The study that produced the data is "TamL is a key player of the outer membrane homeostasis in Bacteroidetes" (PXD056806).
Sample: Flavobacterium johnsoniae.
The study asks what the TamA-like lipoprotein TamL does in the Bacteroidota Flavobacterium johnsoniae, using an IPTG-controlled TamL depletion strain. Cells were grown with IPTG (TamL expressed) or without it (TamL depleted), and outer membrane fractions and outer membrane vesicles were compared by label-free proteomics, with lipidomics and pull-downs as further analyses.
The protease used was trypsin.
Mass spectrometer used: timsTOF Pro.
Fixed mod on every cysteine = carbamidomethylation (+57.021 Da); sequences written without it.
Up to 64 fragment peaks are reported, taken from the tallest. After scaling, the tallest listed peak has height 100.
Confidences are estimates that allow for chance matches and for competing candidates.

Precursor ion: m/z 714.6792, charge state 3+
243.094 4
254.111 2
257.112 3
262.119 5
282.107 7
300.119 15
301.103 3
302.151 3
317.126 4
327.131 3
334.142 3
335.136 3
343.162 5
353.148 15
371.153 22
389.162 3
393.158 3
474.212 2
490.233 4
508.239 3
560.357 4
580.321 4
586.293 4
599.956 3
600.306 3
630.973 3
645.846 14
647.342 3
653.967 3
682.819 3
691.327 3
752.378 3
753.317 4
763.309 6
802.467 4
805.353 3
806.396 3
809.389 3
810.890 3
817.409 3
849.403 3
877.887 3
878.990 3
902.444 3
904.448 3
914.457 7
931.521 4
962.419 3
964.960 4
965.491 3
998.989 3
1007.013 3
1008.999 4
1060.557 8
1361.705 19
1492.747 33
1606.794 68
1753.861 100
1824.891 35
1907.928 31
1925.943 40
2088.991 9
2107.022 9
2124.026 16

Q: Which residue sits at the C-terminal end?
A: K, lysine.

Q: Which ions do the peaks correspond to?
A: y7 = 802.467; y8 = 931.521; y9 = 1060.557; y10(2+) = 580.321; y11(2+) = 645.846; y12 = 1361.705; y13 = 1492.747; y14 = 1606.794; y15 = 1753.861; y16 = 1824.891; y17 = 1925.943; b4 = 389.162; y16-NH3(2+) = 904.448; y17-H2O = 1907.928; b3-H2O = 300.119; b4-H2O = 371.153; b7-H2O = 763.309; internal FN = 262.119; internal AMV = 302.151; internal NMA = 317.126; internal FNM = 393.158

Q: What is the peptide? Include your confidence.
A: ESTAFNMAMVEENKGDLKK
P(correct): 99%

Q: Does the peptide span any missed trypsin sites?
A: Uncut after K14 and K18; total 2.

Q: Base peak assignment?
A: The identity of the m/z 1753.861 peak is y15: the last 15 residues (FNMAMVEENKGDLKK), charge 1+.

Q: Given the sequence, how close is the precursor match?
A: With a calculated m/z of 714.6784, the error comes to +1.2 ppm.

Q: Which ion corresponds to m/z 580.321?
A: The peak at m/z 580.321 comes from y10(2+), that is, the last 10 residues (VEENKGDLKK), charge 2+.